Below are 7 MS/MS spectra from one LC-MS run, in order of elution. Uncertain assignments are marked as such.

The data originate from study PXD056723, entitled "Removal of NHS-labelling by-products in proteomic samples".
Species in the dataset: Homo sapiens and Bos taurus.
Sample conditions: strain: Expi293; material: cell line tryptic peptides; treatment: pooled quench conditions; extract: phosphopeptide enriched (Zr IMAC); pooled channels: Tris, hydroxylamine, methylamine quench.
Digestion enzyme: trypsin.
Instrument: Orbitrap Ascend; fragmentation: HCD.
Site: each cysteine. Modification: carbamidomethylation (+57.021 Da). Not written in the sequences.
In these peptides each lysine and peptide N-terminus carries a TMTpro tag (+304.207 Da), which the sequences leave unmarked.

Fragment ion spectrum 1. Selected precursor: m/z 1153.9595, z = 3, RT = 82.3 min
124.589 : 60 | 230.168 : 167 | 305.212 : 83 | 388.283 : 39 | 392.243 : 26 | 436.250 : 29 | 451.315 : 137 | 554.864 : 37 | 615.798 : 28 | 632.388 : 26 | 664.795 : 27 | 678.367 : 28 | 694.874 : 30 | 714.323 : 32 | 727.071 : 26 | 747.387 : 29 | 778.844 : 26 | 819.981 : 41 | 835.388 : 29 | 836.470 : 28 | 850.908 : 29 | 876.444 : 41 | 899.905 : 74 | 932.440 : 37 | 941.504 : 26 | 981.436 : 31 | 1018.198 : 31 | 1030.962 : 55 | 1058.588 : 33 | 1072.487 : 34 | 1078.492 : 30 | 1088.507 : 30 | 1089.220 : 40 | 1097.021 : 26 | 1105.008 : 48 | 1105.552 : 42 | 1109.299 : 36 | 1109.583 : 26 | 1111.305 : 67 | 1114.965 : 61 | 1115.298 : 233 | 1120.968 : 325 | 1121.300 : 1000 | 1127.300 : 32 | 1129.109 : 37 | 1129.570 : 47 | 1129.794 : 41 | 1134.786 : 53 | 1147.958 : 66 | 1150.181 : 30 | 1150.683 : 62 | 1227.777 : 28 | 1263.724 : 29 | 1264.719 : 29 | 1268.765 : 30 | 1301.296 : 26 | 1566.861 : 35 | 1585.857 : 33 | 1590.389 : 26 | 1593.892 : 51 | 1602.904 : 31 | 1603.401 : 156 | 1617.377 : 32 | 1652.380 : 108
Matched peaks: 451.315 -> y1 +K; 836.470 -> y4 +EQQ; 1268.765 -> y5 +K; 819.981 -> y8(2+) +QEL; 1150.181 -> y11(2+) +KLD; 392.243 -> b1 +S; 678.367 -> b4 +ASQ; 747.387 -> b5-H3PO4; 1120.968 -> prec-H3PO4(3+); 305.212 -> whole tag; 1121.300 -> prec-H3PO4(3+)+i; 1150.683 -> y11(2+)+i
Top candidate: SASQS[Phospho]SLDKLDQELKEQQK isolated at M+1
Probability correct: 60%
Next best: SASQSS[Phospho]LDKLDQELKEQQK isolated at M+1, 30%

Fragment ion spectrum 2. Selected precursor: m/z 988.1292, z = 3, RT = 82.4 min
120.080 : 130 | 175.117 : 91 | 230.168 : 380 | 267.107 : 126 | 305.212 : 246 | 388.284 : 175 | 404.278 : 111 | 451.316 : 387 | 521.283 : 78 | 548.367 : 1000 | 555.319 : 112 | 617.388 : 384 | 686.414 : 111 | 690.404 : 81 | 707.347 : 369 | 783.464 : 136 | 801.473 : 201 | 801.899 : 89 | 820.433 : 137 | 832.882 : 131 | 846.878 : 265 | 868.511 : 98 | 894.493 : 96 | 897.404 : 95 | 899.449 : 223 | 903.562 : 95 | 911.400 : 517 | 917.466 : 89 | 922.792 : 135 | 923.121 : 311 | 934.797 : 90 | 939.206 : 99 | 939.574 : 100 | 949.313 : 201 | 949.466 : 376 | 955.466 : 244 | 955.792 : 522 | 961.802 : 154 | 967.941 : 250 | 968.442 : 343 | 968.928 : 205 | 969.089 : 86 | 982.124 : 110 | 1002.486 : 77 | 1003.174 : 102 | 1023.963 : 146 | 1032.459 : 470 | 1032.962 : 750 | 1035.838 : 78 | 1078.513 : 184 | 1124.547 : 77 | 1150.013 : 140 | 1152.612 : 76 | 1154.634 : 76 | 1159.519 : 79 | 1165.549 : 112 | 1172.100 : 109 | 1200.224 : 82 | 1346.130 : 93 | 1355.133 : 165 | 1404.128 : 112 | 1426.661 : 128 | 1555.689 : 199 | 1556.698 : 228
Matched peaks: 451.316 -> y1 +K; 548.367 -> y2 +P; 899.449 -> y5 +PSS[Phospho]; 521.283 -> b2 +SE; 707.347 -> b4 +AD; 820.433 -> b5 +L; 949.466 -> b6 +E; 1078.513 -> b7 +E; 1165.549 -> b8 +S; 1426.661 -> b10 +FN; 1555.689 -> b11 +E; 846.878 -> b12(2+) +H; 911.400 -> b13(2+) +E; 967.941 -> b14(2+) +L; 1032.459 -> b15(2+) +E; 617.388 -> y3-H3PO4; 801.473 -> y5-H3PO4; 1124.547 -> y7-NH3; 1023.963 -> b15-NH3(2+); 955.466 -> prec-H3PO4(3+); 982.124 -> prec-H2O(3+); 267.107 -> EH internal; 120.080 -> imm(F); 305.212 -> whole tag; 955.792 -> prec-H3PO4(3+)+i; 968.442 -> b14(2+)+i; 1032.962 -> b15(2+)+i; 1556.698 -> b11+i
Top candidate: SEADLEESFNEHELEPSS[Phospho]PK
Probability correct: 95%
Next best: none
Matched intensity: 65%

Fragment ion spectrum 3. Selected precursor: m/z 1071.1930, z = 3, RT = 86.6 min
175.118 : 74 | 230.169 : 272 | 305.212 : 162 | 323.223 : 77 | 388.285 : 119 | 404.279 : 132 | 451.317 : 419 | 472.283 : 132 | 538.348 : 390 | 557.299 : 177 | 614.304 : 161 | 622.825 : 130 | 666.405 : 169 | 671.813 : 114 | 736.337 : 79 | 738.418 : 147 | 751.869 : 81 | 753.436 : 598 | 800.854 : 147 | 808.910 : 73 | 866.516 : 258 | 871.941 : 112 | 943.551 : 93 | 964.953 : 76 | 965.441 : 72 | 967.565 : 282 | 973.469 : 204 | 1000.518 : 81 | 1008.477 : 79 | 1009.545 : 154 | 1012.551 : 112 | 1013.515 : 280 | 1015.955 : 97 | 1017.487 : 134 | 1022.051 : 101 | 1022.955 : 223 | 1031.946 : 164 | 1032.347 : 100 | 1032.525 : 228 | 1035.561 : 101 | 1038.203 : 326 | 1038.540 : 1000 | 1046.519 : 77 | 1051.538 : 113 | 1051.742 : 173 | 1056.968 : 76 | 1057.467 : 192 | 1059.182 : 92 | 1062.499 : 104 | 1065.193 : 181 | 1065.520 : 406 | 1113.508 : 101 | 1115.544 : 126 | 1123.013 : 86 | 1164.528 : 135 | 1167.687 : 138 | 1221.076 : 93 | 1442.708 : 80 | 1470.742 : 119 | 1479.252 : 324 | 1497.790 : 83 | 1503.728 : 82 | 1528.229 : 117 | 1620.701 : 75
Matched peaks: 451.317 -> y1 +K; 538.348 -> y2 +S; 666.405 -> y3 +Q; 753.436 -> y4 +S; 866.516 -> y5 +L; 967.565 -> y6 +T; 1167.687 -> y8 +SL; 1497.790 -> y11 +TND; 404.279 -> b1 +V; 614.304 -> b8(2+); 671.813 -> b9(2+) +D; 736.337 -> b10(2+) +E; 800.854 -> b11(2+) +E; 943.551 -> b6-H3PO4; 472.283 -> b6-H3PO4(2+); 622.825 -> b9-H3PO4(2+); 751.869 -> b11-H3PO4(2+); 973.469 -> b15-H3PO4(2+); 1056.968 -> b16-H2O(2+); 1113.508 -> b17-H2O(2+); 1164.528 -> b18-NH3(2+); 1038.203 -> prec-H3PO4(3+); 1065.193 -> prec-NH3(3+); 305.212 -> whole tag; 1038.540 -> prec-H3PO4(3+)+i; 1057.467 -> b16-H2O(2+)+i; 1065.520 -> prec-NH3(3+)+i
Top candidate: VLSRNS[Phospho]ADDEELTNDSLTLSQSK isolated at M+1
Probability correct: 70%
Next best: VLS[Phospho]RNSADDEELTNDSLTLSQSK isolated at M+1, 25%

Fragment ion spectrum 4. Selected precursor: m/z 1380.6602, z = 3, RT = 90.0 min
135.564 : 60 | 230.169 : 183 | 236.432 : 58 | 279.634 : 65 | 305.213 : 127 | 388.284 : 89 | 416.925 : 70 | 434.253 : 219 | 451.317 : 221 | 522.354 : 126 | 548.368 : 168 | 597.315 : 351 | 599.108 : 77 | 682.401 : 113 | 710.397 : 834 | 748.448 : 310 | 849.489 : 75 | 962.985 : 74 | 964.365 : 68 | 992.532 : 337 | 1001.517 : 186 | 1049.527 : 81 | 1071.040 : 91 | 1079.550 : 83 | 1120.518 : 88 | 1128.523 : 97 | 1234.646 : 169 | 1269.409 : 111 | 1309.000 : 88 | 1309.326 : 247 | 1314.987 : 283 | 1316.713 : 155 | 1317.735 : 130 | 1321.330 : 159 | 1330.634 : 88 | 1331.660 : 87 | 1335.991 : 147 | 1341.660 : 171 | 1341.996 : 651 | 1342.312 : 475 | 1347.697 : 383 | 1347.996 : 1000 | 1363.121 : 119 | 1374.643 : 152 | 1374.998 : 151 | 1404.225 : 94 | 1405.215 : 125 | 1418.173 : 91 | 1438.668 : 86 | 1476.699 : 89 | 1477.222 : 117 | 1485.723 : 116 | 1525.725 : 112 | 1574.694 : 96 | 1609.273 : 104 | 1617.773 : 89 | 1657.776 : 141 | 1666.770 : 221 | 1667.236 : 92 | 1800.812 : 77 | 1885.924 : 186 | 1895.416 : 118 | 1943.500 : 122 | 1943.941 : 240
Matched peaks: 451.317 -> y1 +K; 522.354 -> y2 +A; 748.448 -> y4 +PE; 849.489 -> y5 +T; 1316.713 -> y10; 1128.523 -> y18(2+); 434.253 -> b1 +E; 597.315 -> b2 +Y; 710.397 -> b3 +I; 992.532 -> b6 +PGQ; 1079.550 -> y18-H3PO4(2+); 1476.699 -> y25-H3PO4(2+); 1363.121 -> b22-H3PO4(2+); 682.401 -> a3; 1374.643 -> prec-NH3(3+); 305.213 -> whole tag
Top candidate: EYIPGQPPLS[Phospho]QSSDSSPTRN[Deamidated]S[Phospho]EPAGLETPEAK isolated at M+1
Probability correct: 35%
Next best: EYIPGQPPLS[Phospho]QSSDSS[Phospho]PTRNSEPAGLETPEAK isolated at M+2, 5%; EYIPGQPPLSQSSDS[Phospho]S[Phospho]PTRNSEPAGLETPEAK isolated at M+2, 5%

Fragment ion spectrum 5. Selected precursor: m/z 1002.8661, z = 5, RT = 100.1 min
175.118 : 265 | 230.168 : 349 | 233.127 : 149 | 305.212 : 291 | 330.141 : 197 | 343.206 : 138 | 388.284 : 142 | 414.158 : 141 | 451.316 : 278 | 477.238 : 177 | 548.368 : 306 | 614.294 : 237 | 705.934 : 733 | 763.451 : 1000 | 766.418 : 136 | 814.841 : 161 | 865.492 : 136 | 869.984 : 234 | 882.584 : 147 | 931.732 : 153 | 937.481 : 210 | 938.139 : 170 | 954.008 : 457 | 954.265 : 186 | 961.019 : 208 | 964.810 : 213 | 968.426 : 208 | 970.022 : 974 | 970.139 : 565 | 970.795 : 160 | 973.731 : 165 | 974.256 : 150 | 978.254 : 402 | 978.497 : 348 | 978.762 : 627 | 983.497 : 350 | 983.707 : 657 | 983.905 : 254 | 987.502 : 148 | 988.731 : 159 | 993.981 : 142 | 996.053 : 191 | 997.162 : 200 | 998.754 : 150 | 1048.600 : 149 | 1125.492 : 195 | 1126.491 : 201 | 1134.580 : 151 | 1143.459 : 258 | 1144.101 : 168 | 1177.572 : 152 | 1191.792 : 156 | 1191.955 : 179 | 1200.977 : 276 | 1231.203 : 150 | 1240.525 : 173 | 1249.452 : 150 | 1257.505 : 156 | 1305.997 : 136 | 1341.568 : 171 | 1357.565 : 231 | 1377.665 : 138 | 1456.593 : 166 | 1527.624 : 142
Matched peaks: 175.118 -> y1 +R; 477.238 -> y4 +STN; 614.294 -> y5 +H; 1125.492 -> y10; 1240.525 -> y11 +D; 1341.568 -> y12 +T; 1456.593 -> y13 +D; 1527.624 -> y14 +A; 814.841 -> y15(2+) +T; 766.418 -> b5; 865.492 -> b6 +V; 705.934 -> b8(2+) +LK; 763.451 -> b9(2+) +D; 970.022 -> b13(2+); 1143.459 -> y21-NH3(2+); 1257.505 -> y23-NH3(2+); 1357.565 -> y25-NH3(2+); 961.019 -> b13-H2O(2+); 414.158 -> PDSN internal; 305.212 -> whole tag; 1126.491 -> y10+i
Top candidate: SSISSVLKDPDSNPY[Phospho]SLLDNTESDQTADTDASESHHSTNR isolated at M+1
Probability correct: 65%
Next best: SSISSVLKDPDSNPYSLLDNTES[Phospho]DQTADTDASESHHSTNR isolated at M+1, 10%

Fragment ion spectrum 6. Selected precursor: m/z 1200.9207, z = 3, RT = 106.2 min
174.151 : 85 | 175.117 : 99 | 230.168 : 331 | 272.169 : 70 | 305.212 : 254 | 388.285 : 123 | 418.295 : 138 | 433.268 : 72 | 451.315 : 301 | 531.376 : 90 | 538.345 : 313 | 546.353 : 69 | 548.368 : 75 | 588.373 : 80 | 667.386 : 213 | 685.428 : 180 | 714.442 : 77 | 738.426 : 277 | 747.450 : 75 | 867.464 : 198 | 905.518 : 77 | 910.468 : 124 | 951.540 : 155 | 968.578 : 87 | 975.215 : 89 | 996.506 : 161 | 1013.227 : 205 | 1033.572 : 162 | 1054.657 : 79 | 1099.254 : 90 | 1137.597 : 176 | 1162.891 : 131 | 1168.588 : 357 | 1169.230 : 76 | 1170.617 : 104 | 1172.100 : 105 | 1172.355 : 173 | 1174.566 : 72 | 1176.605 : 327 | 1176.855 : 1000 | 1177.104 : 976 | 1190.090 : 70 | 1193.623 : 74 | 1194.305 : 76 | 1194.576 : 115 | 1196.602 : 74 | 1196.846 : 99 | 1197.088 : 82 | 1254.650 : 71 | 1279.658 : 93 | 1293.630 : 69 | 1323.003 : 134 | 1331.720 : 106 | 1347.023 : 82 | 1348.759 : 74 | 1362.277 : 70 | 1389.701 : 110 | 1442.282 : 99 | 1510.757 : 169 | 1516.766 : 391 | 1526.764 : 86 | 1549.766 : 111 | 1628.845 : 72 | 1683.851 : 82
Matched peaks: 451.315 -> y1 +K; 588.373 -> y2 +H; 685.428 -> y3 +P; 968.578 -> y6 +PVS; 910.468 -> y14(2+); 433.268 -> b1 +Q; 546.353 -> b2 +L; 714.442 -> b4 +PA; 1279.658 -> b9; 951.540 -> y6-NH3; 1194.576 -> prec-H2O(3+); 305.212 -> whole tag
Top candidate: QLPALDGS[Phospho]LMGPESPPAQEEEAPVSPHK isolated at M+1
Probability correct: 75%
Next best: QLPALDGSLMGPES[Phospho]PPAQEEEAPVSPHK isolated at M+1, 10%

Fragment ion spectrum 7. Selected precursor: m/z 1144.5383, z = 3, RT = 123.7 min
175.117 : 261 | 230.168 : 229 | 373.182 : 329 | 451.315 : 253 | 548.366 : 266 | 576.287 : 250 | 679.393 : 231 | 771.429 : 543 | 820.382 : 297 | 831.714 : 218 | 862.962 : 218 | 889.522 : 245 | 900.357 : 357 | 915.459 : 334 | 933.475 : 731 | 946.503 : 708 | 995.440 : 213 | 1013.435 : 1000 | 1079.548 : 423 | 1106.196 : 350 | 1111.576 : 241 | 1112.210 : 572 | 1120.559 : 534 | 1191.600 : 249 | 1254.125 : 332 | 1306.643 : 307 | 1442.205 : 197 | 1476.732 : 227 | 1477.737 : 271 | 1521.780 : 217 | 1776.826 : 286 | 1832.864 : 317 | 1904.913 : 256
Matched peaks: 175.117 -> y1 +R; 946.503 -> y9; 1120.559 -> y11 +SS; 1191.600 -> y12 +A; 1476.732 -> y15 +GLD; 1832.864 -> y19; 900.357 -> b5; 1013.435 -> b6 +I; 576.287 -> b3-H3PO4; 915.459 -> b6-H3PO4; 995.440 -> b6-H2O; 373.182 -> PFQ internal; 1477.737 -> y15+i
Top candidate: SDS[Phospho]PEIPFQAAAGPSDGLDASSPGNSFVGLR isolated at M+1
Probability correct: 80%
Next best: S[Phospho]DSPEIPFQAAAGPSDGLDASSPGNSFVGLR isolated at M+1, 10%